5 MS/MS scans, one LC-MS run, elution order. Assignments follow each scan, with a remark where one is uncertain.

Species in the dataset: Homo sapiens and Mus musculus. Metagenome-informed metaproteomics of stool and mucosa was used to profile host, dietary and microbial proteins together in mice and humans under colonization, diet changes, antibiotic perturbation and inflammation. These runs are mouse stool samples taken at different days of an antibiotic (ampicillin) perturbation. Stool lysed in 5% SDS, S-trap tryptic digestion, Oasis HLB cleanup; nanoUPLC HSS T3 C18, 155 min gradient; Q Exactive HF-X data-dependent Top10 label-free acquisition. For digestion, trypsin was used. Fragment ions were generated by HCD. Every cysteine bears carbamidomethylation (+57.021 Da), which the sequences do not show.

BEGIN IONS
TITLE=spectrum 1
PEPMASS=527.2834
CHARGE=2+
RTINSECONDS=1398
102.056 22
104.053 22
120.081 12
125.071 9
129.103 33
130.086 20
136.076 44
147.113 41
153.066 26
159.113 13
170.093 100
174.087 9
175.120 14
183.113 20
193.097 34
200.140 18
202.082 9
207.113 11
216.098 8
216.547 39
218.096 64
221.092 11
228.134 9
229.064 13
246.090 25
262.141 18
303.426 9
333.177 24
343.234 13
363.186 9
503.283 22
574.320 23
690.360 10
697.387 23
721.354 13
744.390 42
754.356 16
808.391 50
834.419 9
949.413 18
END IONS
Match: QVEPGEAPVK
Est. probability: 99%
Identified fragments: y1 (147.113), y3 (343.234), y7 (697.387), b2 (228.134), b8 (808.391), y1-H2O (129.103), y1-NH3 (130.086), a2 (200.140), E immonium (102.056)

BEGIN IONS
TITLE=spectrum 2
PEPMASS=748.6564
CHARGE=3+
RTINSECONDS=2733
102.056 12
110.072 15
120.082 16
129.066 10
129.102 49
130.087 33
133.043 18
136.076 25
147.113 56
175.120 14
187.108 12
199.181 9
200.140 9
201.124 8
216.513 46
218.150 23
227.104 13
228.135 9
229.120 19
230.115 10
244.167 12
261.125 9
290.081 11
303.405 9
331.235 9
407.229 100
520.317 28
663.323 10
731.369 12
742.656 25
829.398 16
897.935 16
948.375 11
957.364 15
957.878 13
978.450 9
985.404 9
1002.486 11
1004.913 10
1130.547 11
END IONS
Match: ECCHGDLLECAD[-18.0106]DRAELAK
Est. probability: 15%
Close rivals: ECCHGDLLECADD[-18.0106]RAELAK (15%); ECCHGDLLECADDRAE[-18.0106]LAK (5%); other (65%)
The site of the modification is ambiguous.
Identified fragments for the first candidate: y1 (147.113), y2 (218.150), y3 (331.235), y10 (1130.547), y15²⁺ (829.398), y16²⁺ (897.935), b2 (290.081), b8 (985.404), b16²⁺ (957.364), y1-H2O (129.102), y1-NH3 (130.087), y2-H2O (200.140), y2-NH3 (201.124), b16-H2O²⁺ (948.375), b17-H2O²⁺ (1004.913), a1 (102.056), p-H2O³⁺ (742.656), H immonium (110.072), C(cam) immonium (133.043)

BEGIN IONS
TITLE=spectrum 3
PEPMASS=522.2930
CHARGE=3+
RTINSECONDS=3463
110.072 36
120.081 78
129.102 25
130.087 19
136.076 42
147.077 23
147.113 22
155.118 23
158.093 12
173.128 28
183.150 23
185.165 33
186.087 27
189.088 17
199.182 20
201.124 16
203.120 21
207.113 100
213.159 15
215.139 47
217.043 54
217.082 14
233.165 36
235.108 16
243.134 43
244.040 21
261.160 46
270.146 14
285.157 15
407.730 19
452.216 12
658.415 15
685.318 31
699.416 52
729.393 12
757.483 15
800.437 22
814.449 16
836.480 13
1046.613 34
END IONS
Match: SFNAVPLHPNTVLR
Est. probability: 60%
Close rivals: other (40%)
Identified fragments: y6 (699.416), y7 (836.480), y9 (1046.613), b2 (235.108), b7 (729.393), y1-NH3 (158.093), a2 (207.113), int. NAV (285.157), H immonium (110.072), F immonium (120.081)

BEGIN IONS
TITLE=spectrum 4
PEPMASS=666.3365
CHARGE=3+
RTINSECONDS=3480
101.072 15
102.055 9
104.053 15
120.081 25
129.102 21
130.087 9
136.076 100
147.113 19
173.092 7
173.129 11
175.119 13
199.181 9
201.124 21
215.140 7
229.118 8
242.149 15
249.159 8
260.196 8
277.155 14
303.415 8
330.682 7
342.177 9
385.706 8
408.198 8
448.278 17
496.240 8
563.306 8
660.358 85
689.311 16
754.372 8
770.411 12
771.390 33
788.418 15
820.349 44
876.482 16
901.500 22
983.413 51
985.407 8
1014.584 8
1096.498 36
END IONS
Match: KGGETSEMYLIQPDTSIK
Est. probability: 99%
Identified fragments: y1 (147.113), y2 (260.196), y4 (448.278), y5 (563.306), y6 (660.358), y6²⁺ (330.682), y7 (788.418), y8 (901.500), y9 (1014.584), b7 (689.311), b8 (820.349), b9 (983.413), b10 (1096.498), y1-H2O (129.102), y1-NH3 (130.087), y7-H2O (770.411), y7-NH3 (771.390), y7-H2O²⁺ (385.706), y13-NH3²⁺ (754.372), int. SI-CO (173.129), int. SI (201.124), int. IQ (242.149), int. YL-CO (249.159), int. YL (277.155), int. MYL (408.198), Q immonium (101.072), E immonium (102.055), M immonium (104.053), Y immonium (136.076)

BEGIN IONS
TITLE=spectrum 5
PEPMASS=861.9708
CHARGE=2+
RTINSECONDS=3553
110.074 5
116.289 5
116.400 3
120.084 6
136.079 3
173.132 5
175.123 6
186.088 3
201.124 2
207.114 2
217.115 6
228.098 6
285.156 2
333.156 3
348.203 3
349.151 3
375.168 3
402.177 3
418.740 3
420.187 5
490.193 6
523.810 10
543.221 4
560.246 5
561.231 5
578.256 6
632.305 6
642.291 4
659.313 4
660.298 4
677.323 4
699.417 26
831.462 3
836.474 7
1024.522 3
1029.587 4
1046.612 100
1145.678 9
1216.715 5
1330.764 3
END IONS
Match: GTSFNAVPLHPNTVLR
Est. probability: 90%
Identified fragments: y6 (699.417), y7 (836.474), y9 (1046.612), y9²⁺ (523.810), y10 (1145.678), y11 (1216.715), y12 (1330.764), b6 (578.256), b7 (677.323), b10 (1024.522), y9-NH3 (1029.587), b3-H2O (228.098), b4-H2O (375.168), b5-NH3 (490.193), b6-H2O (560.246), b6-NH3 (561.231), b7-H2O (659.313), b7-NH3 (660.298), int. NA (186.088), int. TV (201.124), int. NAV (285.156), int. FNA (333.156), int. PLH (348.203), int. SFN (349.151), int. SFNA (420.187)